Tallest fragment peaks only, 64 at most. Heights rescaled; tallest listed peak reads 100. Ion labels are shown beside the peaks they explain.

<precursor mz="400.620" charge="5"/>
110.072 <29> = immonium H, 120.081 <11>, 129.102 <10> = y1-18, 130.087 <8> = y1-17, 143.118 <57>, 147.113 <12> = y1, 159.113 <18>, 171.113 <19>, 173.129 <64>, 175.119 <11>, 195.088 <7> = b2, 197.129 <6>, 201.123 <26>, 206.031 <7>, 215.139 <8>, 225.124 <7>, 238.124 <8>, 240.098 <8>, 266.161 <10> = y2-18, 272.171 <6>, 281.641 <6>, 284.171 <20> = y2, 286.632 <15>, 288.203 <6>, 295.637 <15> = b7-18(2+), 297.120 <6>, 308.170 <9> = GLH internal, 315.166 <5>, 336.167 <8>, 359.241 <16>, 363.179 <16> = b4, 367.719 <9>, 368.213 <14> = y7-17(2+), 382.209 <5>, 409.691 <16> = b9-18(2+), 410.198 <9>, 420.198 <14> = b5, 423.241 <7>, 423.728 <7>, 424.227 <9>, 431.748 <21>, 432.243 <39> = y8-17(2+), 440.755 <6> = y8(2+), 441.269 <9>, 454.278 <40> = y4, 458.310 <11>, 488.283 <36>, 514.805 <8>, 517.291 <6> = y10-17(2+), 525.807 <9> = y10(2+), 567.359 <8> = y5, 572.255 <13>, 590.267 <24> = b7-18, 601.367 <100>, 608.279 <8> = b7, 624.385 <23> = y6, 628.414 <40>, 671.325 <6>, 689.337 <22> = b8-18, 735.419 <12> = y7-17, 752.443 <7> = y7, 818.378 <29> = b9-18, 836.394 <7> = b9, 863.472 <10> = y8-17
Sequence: HGPAGTSVELGLQQGIGLHK, high
Mods: none | Calculated monoisotopic mass: 1998.0647 Da | Cleavages seen: 13 of 19 | Protein match: Ataxin-1 (ATXN1, P54253) | Species: Homo sapiens | Observed mass: 1998.064 Da | Order not fixed by the main ion series: H1-G2, P3-A4, T6-S7, V8-E9, G11-L12, G17-L18

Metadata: Sample source (organism): Homo sapiens. Digestion enzyme: trypsin. Note that fragmentation was by HCD.